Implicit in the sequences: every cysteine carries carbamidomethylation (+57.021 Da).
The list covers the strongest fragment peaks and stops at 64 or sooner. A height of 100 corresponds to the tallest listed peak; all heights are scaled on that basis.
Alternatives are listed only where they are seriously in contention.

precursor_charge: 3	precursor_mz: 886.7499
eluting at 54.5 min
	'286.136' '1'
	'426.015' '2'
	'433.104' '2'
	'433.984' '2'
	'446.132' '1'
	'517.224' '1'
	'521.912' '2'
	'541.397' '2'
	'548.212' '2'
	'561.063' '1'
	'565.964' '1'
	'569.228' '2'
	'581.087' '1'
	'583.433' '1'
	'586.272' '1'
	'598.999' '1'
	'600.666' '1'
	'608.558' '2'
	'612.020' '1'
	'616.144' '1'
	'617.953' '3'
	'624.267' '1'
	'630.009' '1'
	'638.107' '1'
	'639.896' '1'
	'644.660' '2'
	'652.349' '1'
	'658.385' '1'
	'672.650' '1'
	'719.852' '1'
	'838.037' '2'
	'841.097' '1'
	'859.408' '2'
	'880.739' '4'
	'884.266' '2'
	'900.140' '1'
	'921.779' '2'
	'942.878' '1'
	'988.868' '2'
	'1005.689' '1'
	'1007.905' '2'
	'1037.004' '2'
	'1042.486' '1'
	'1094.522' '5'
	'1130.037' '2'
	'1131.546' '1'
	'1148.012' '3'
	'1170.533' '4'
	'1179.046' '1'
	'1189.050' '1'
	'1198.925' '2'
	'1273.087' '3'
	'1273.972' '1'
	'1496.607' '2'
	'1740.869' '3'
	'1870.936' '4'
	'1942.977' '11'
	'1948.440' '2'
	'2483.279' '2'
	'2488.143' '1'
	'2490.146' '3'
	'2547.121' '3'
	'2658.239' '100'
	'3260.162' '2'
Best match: LGDNADMAMIELVDFNELYN(+0.98)GGKK
Confidence in the match: 55%
Competing matches: LGDNADMAMIELVDFN(+0.98)ELYNGGKK - 10%
Too few site-determining ions to place the modification firmly.
Observed mass: 2657.228 Da
Identified fragments (top candidate): parent at 2658.239, y19^2 at 1094.522, parent-H2O^3 at 880.739, y16 at 1870.936, y23^2 at 1273.087, y20^2 at 1130.037, y18^2 at 1037.004, b6-NH3 at 569.228, y22 at 2488.143, b3 at 286.136

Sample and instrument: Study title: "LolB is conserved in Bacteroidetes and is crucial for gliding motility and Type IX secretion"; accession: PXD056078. The sample comes from Flavobacterium johnsoniae. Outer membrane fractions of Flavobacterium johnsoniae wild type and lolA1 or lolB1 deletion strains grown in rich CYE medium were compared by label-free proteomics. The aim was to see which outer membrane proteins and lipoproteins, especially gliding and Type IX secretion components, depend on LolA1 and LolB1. Digestion enzyme: trypsin. Instrument used: timsTOF Pro.